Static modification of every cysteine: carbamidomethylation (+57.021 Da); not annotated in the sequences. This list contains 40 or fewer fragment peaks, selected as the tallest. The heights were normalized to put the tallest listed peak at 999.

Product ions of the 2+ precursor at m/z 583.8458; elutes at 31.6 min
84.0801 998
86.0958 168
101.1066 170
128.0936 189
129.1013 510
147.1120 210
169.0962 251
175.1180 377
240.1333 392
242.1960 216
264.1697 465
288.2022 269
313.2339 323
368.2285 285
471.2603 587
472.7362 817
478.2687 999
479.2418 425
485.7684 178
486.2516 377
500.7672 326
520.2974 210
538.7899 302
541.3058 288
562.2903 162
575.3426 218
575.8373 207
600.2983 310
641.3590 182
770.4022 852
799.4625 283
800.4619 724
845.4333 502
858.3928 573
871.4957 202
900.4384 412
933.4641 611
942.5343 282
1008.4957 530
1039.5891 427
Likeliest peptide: KPAAPAAATQLK, long shot
Peak identities: y1 at 147.1120, y8 at 799.4625, b4 at 368.2285, y1-H2O at 129.1013, a1 at 101.1066, precursor-NH3^2 at 575.3426, immonium K-NH3 at 84.0801, immonium L/I at 86.0958

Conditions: Derived from Methanococcus maripaludis. Experimental condition: material: Strep-Tactin affinity-purified protein complexes. Cleaved with trypsin. The instrument in this experiment was Orbitrap Fusion Lumos.